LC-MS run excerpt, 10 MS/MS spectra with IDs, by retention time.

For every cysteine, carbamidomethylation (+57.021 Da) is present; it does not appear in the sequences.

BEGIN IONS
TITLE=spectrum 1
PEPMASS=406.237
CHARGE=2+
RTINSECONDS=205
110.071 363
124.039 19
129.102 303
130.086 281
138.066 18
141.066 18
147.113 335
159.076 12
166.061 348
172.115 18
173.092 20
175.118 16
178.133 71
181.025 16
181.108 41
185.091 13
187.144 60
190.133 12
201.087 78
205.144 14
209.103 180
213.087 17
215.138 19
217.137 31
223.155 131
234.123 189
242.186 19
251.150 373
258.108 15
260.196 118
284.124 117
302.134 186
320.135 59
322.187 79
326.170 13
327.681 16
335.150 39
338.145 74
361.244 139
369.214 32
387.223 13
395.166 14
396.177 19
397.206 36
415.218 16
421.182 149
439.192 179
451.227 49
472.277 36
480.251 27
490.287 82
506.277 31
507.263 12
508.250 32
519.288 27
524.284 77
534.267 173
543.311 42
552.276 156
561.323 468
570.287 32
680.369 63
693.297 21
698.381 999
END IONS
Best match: IHAETLK
Chance of being right: 99%
Mods: none
Molecular formula: C36H62N10O11
Backbone bonds with an ion: 6 of 6
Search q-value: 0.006
Measured neutral mass: 810.459 Da
Fragment matches: 110.071 (Imm-H), 129.102 (y1-H2O), 130.086 (y1-NH3), 147.113 (y1), 173.092 (int(AE-CO)), 181.108 (int(HA-CO)), 187.144 (int(TL-CO)), 201.087 (int(AE)), 209.103 (int(HA)), 215.138 (int(TL)), 223.155 (a2), 242.186 (y2-H2O), 251.150 (b2), 260.196 (y2), 284.124 (int(AET-H2O)), 302.134 (int(AET)), 320.135 (int(HAE-H2O)), 322.187 (b3), 338.145 (int(HAE)), 361.244 (y3), 415.218 (int(AETL)), 439.192 (int(HAET)), 451.227 (b4), 472.277 (y4-H2O), 490.287 (y4), 524.284 (a5), 534.267 (b5-H2O), 543.311 (y5-H2O), 552.276 (b5), 561.323 (y5), 680.369 (y6-H2O), 698.381 (y6)

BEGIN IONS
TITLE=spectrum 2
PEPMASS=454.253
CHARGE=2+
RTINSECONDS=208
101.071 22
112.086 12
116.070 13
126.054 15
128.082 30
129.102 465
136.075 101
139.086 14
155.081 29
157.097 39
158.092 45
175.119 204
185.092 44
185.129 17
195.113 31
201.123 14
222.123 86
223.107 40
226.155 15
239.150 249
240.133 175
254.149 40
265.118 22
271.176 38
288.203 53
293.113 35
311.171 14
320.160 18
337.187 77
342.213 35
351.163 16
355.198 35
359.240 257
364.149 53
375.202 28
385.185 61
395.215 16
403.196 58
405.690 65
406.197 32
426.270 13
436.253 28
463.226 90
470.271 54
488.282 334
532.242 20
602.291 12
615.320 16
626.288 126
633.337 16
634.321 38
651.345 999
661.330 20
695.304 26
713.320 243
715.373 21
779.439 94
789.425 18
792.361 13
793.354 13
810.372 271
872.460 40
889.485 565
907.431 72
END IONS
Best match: QKYEALR
Chance of being right: 99%
Mods: none
Molecular formula: C40H66N12O12
Backbone bonds with an ion: 6 of 6
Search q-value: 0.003
Measured neutral mass: 906.491 Da
Fragment matches: 101.071 (a1), 112.086 (Imm-R-NH3), 136.075 (Imm-Y), 158.092 (y1-NH3), 175.119 (y1), 185.129 (int(AL)), 239.150 (b2-H2O), 240.133 (b2-NH3), 265.118 (int(YE-CO)), 271.176 (y2-NH3), 288.203 (y2), 293.113 (int(YE)), 342.213 (y3-NH3), 359.240 (y3), 364.149 (int(YEA)), 403.196 (b3-NH3), 470.271 (y4-H2O), 488.282 (y4), 532.242 (b4-NH3), 602.291 (b5-H2O), 633.337 (y5-H2O), 634.321 (y5-NH3), 651.345 (y5), 715.373 (b6-H2O), 779.439 (y6)

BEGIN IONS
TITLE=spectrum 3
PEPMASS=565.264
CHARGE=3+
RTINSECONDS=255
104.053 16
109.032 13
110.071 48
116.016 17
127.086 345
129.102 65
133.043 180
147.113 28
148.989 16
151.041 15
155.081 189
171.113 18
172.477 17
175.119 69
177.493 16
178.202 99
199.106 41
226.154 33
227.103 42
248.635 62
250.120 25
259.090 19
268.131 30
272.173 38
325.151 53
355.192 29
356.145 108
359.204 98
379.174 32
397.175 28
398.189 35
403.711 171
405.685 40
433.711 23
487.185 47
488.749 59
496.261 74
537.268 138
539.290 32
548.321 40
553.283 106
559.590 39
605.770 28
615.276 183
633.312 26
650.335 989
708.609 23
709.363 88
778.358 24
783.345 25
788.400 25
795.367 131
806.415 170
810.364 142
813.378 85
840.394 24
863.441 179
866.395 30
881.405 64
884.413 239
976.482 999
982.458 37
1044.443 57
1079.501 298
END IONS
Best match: KPEEMPTACPGHSPR
Chance of being right: 99%
Mods: only the fixed ones
Molecular formula: C70H112N22O23S2
Backbone bonds with an ion: 14 of 14
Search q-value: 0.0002
Measured neutral mass: 1692.770 Da
Fragment matches: 104.053 (Imm-M), 110.071 (Imm-H), 127.086 (int(PG-CO)), 133.043 (Imm-C(cam)), 155.081 (int(PG)), 171.113 (int(PT-CO)), 175.119 (y1), 199.106 (int(PT)), 226.154 (b2), 227.103 (int(PE)), 248.635 (y4++), 259.090 (int(EE)), 272.173 (y2), 355.192 (b3), 356.145 (int(PEE)), 359.204 (y3), 379.174 (int(PGHS)), 397.175 (y7-NH3++), 398.189 (b7-H2O++), 405.685 (y7++), 433.711 (b8-H2O++), 487.185 (int(PEEM)), 496.261 (y4), 553.283 (y5), 559.590 (precursor-NH3+++), 605.770 (y11++), 615.276 (b5), 633.312 (y6-NH3), 650.335 (y6), 783.345 (y14++), 795.367 (b7-H2O), 810.364 (y7), 813.378 (b7), 866.395 (b8-H2O), 881.405 (y8), 884.413 (b8), 982.458 (y9), 1044.443 (b9), 1079.501 (y10)

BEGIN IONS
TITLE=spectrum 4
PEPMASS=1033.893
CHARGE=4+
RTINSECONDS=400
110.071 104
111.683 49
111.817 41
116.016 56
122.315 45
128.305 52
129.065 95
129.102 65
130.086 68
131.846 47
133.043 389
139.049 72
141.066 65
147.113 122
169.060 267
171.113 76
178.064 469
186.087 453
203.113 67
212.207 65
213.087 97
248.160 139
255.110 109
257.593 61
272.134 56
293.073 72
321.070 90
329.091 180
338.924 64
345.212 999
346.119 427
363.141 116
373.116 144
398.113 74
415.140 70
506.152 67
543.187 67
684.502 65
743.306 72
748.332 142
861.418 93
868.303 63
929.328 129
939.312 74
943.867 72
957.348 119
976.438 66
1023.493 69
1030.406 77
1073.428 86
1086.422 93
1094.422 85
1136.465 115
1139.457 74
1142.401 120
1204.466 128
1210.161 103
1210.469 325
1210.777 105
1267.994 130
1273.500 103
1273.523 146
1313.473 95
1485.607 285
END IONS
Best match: GQCCPDCTSVHCHPDCLTCSQSPDHCDLCQDPTK
Chance of being right: 90%
Mods: only the fixed ones
Molecular formula: C159H246N52O62S8
Backbone bonds with an ion: 12 of 33
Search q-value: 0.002
Measured neutral mass: 4131.543 Da
Fragment matches: 110.071 (Imm-H), 129.102 (y1-H2O), 130.086 (y1-NH3), 133.043 (Imm-C(cam)), 147.113 (y1), 169.060 (b2-NH3), 186.087 (b2), 213.087 (int(PD)), 248.160 (y2), 293.073 (int(CC-CO)), 321.070 (int(CC)), 329.091 (b3-NH3), 345.212 (y3), 346.119 (b3), 373.116 (int(CPD)), 506.152 (b4), 743.306 (y12++), 748.332 (y6), 861.418 (y7), 976.438 (y8), 1136.465 (y9), 1210.469 (y20-NH3++), 1273.523 (y10), 1485.607 (y12)

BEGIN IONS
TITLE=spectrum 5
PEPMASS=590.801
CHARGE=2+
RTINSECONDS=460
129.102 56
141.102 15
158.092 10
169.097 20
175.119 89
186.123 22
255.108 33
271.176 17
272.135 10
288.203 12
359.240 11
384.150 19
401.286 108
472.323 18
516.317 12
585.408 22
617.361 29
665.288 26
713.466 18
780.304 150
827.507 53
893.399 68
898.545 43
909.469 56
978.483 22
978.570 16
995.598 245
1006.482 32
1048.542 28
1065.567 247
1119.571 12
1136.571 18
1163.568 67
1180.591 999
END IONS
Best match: DREYTDIIR
Chance of being right: 99%
Mods: none
Molecular formula: C50H81N15O18
Backbone bonds with an ion: 7 of 8
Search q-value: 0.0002
Measured neutral mass: 1179.587 Da
Fragment matches: 158.092 (y1-NH3), 175.119 (y1), 255.108 (b2-NH3), 271.176 (y2-NH3), 272.135 (b2), 288.203 (y2), 384.150 (b3-NH3), 401.286 (y3), 516.317 (y4), 617.361 (y5), 665.288 (b5), 893.399 (b7), 909.469 (y7), 978.483 (a8), 1006.482 (b8), 1048.542 (y8-NH3), 1065.567 (y8), 1180.591 (precursor)

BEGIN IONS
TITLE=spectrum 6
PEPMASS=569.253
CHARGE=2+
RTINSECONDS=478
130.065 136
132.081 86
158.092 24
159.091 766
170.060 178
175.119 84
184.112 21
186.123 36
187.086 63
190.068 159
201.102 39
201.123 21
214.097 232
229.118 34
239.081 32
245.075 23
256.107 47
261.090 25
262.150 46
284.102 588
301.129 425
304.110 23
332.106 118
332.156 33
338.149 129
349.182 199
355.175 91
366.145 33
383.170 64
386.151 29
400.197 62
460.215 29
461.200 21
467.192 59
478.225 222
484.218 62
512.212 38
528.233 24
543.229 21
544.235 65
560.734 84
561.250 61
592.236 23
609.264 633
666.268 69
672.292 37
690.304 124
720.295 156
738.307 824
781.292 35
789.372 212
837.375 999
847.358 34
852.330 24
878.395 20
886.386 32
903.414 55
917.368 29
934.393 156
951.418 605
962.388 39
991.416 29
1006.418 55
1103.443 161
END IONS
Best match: WNVEMESSR
Chance of being right: 99%
Mods: none
Molecular formula: C47H72N14O17S
Backbone bonds with an ion: 8 of 8
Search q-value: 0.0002
Measured neutral mass: 1136.491 Da
Fragment matches: 158.092 (y1-NH3), 159.091 (Imm-W), 175.119 (y1), 201.123 (int(VE-CO)), 229.118 (int(VE)), 261.090 (int(EM)), 262.150 (y2), 284.102 (b2-NH3), 301.129 (b2), 332.156 (y3-NH3), 349.182 (y3), 383.170 (b3-NH3), 400.197 (b3), 460.215 (y4-H2O), 461.200 (y4-NH3), 478.225 (y4), 512.212 (b4-NH3), 560.734 (precursor-NH3++), 592.236 (y5-NH3), 609.264 (y5), 720.295 (y6-H2O), 738.307 (y6), 837.375 (y7), 934.393 (y8-NH3), 951.418 (y8)

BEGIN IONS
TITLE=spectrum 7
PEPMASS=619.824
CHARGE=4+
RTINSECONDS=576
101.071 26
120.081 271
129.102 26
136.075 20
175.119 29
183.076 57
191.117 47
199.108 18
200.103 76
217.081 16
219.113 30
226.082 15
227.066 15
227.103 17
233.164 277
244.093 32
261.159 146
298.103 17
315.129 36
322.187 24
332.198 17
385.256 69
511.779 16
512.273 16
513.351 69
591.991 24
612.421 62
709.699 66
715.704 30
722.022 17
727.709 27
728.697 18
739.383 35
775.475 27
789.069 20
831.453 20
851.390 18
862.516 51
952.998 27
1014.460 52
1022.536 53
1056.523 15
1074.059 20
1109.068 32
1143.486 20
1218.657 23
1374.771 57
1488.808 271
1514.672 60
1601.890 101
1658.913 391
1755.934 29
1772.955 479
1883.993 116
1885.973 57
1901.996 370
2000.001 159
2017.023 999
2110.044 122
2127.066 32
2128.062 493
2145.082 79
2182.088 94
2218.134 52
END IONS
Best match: IFAQDENGINRPVCSYVKPLR
Chance of being right: 99%
Mods: only the fixed ones
Molecular formula: C109H174N32O32S
Backbone bonds with an ion: 17 of 20
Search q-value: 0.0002
Measured neutral mass: 2475.267 Da
Fragment matches: 101.071 (Imm-Q), 120.081 (Imm-F), 136.075 (Imm-Y), 175.119 (y1), 191.117 (int(FA-CO)), 200.103 (int(AQ)), 219.113 (int(FA)), 233.164 (a2), 244.093 (int(QD)), 261.159 (b2), 315.129 (int(AQD)), 332.198 (b3), 385.256 (y3), 511.779 (y8++), 513.351 (y4), 612.421 (y5), 715.704 (y18+++), 739.383 (y19+++), 775.475 (y6), 851.390 (b15++), 862.516 (y7), 1022.536 (y8), 1218.657 (y10), 1374.771 (y11), 1488.808 (y12), 1601.890 (y13), 1658.913 (y14), 1755.934 (y15-NH3), 1772.955 (y15), 1883.993 (y16-H2O), 1901.996 (y16), 2000.001 (y17-NH3), 2017.023 (y17), 2127.066 (y18-H2O), 2128.062 (y18-NH3), 2145.082 (y18)

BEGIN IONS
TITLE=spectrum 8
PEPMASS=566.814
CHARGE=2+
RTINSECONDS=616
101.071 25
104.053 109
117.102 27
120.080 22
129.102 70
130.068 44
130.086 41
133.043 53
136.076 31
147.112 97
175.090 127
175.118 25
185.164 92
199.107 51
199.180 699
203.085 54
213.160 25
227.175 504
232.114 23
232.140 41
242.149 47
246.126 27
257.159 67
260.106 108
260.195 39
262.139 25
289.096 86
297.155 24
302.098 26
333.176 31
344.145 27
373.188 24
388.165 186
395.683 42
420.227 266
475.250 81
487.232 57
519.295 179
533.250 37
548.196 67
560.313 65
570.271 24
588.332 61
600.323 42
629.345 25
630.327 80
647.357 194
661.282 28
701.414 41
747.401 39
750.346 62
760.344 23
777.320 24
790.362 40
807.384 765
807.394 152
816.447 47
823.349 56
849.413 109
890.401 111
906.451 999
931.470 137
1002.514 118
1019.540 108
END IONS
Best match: LLVCQVCIK
Chance of being right: 99%
Mods: only the fixed ones
Molecular formula: C49H89N13O13S2
Backbone bonds with an ion: 8 of 8
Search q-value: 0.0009
Measured neutral mass: 1131.613 Da
Fragment matches: 101.071 (Imm-Q), 129.102 (y1-H2O), 130.086 (y1-NH3), 133.043 (Imm-C(cam)), 147.112 (y1), 185.164 (int(LV-CO)), 199.180 (a2), 213.160 (int(LV)), 227.175 (b2), 260.106 (int(VC)), 260.195 (y2), 289.096 (int(CQ)), 373.188 (int(LVC)), 388.165 (int(VCQ)), 395.683 (y6-NH3++), 420.227 (y3), 487.232 (int(VCQV)), 519.295 (y4), 548.196 (int(CQVC)), 630.327 (y5-NH3), 647.357 (y5), 790.362 (y6-NH3), 807.384 (y6), 906.451 (y7), 1002.514 (y8-NH3), 1019.540 (y8)

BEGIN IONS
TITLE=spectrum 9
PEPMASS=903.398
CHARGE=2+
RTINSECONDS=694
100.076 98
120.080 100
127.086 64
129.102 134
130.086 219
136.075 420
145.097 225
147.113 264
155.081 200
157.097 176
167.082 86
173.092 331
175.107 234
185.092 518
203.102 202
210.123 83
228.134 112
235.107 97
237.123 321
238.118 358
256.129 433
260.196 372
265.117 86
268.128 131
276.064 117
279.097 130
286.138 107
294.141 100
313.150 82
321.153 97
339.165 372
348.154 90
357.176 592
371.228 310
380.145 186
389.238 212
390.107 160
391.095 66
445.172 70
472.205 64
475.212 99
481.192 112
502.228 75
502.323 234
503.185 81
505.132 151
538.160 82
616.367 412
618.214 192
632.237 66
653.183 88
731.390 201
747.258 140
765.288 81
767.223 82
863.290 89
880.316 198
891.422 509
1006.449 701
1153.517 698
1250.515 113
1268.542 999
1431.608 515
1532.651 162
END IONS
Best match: ATTTYDFDCDNLELK
Chance of being right: 99%
Mods: only the fixed ones
Molecular formula: C77H116N18O30S
Backbone bonds with an ion: 13 of 14
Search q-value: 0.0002
Measured neutral mass: 1804.781 Da
Fragment matches: 120.080 (Imm-F), 129.102 (y1-H2O), 130.086 (y1-NH3), 136.075 (Imm-Y), 145.097 (a2), 147.113 (y1), 155.081 (b2-H2O), 173.092 (b2), 175.107 (int(TT-CO)), 185.092 (int(TT-H2O)), 203.102 (int(TT)), 228.134 (int(NL)), 237.123 (int(TY-CO)), 256.129 (b3-H2O), 260.196 (y2), 265.117 (int(TY)), 276.064 (int(DC)), 279.097 (int(YD)), 357.176 (b4-H2O), 371.228 (y3-H2O), 380.145 (int(TYD)), 389.238 (y3), 390.107 (int(CDN)), 472.205 (int(DNLE)), 481.192 (int(TTYD)), 502.323 (y4), 505.132 (int(DCDN)), 538.160 (int(DFDC)), 616.367 (y5), 731.390 (y6), 891.422 (y7), 1006.449 (y8), 1153.517 (y9), 1268.542 (y10), 1431.608 (y11), 1532.651 (y12)

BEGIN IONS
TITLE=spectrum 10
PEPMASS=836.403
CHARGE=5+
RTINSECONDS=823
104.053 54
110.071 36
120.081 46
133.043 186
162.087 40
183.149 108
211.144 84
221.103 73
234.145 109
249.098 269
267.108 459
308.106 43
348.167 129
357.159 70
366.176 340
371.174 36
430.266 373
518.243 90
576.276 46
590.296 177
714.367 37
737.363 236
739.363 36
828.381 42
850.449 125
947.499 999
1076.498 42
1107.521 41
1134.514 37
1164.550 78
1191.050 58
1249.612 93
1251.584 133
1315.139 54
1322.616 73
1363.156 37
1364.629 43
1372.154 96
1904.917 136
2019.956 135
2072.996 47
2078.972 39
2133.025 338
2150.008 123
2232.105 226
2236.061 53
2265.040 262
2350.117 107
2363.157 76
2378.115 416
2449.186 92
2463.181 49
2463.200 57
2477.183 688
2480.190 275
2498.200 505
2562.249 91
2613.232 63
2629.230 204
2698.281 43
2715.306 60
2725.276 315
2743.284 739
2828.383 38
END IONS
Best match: EHVIDAFRPDVTSSSFQRPVNDMNIASGCPLFCPVSK
Chance of being right: 90%
Mods: only the fixed ones
Molecular formula: C181H281N51O57S3
Backbone bonds with an ion: 16 of 36
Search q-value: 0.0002
Measured neutral mass: 4176.979 Da
Fragment matches: 104.053 (Imm-M), 110.071 (Imm-H), 120.081 (Imm-F), 133.043 (Imm-C(cam)), 183.149 (int(PL-CO)), 211.144 (int(PL)), 234.145 (y2), 249.098 (b2-H2O), 267.108 (b2), 308.106 (int(FC)), 348.167 (b3-H2O), 357.159 (int(CPV)), 366.176 (b3), 371.174 (int(CPL)), 430.266 (y4), 518.243 (int(CPLF)), 576.276 (b5-H2O), 590.296 (y5), 714.367 (int(PLFCPV)), 737.363 (y6), 850.449 (y7), 947.499 (y8), 1107.521 (y9), 1164.550 (y10), 1249.612 (b22++), 1251.584 (y11), 1322.616 (y12), 1372.154 (b24++), 2072.996 (b18), 2480.190 (b22-H2O), 2498.200 (b22), 2629.230 (b23), 2715.306 (a24), 2725.276 (b24-H2O), 2743.284 (b24)

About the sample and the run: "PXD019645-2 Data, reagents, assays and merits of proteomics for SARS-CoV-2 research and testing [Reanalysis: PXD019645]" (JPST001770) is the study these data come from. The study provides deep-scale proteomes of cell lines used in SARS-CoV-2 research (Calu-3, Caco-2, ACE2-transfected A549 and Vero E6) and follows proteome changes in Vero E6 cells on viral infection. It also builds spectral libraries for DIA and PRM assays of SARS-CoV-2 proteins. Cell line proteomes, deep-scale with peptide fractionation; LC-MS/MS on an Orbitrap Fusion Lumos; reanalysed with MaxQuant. Digestion was done with trypsin. For these measurements the instrument was Orbitrap Fusion Lumos.